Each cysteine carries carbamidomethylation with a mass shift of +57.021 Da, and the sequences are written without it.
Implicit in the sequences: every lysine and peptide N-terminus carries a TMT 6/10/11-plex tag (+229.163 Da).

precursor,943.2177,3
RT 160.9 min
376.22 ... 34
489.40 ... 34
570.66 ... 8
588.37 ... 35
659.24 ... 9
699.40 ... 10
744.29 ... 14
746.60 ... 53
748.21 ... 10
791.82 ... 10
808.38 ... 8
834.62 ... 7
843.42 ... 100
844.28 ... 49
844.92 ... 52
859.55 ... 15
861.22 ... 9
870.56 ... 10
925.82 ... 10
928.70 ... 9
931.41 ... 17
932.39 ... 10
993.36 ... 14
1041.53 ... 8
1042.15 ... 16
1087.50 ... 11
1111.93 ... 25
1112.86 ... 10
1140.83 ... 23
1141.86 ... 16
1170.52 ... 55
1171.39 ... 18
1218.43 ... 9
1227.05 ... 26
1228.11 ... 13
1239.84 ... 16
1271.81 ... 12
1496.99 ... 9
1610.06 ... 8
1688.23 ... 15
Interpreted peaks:
376.22	y1
489.40	y2
588.37	y3
659.24	y4
744.29	b5 or b12^2
746.60	y5
843.42	b6
844.28	b6 iso1
844.92	b14^2
859.55	y6
993.36	y17^2
1041.53	b18^2
1087.50	b8
1111.93	b20-H2O^2
1140.83	y9
1141.86	y9 iso1
1170.52	b21^2
1227.05	b22^2
1271.81	b10
Peptide candidates:
* GDIQTVPFAIQSNSPLALSAVLK	0.99
Modified residues: only the fixed ones | Chemical formula: C123[13C]8H217N29[15N]2O37 | Monoisotopic mass: 2826.6261 Da | Bond coverage: 10 of 22 | Taxon: Paratrimastix pyriformis | Precursor neutral mass: 2826.631 Da | Order not fixed by the main ion series: G1-V6, P7-F8, A9-I10, Q11-S14, P15-A17

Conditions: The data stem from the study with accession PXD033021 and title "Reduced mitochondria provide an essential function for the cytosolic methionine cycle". Organism(s): Paratrimastix pyriformis. Sample details: material: cells; tmt channels: differential centrifugation subcellular fractions (LOPIT). Proteolytic enzyme: trypsin. Spectra from Orbitrap Fusion, fragmentation method CID. Fragment m/z values are accurate only to about 0.5.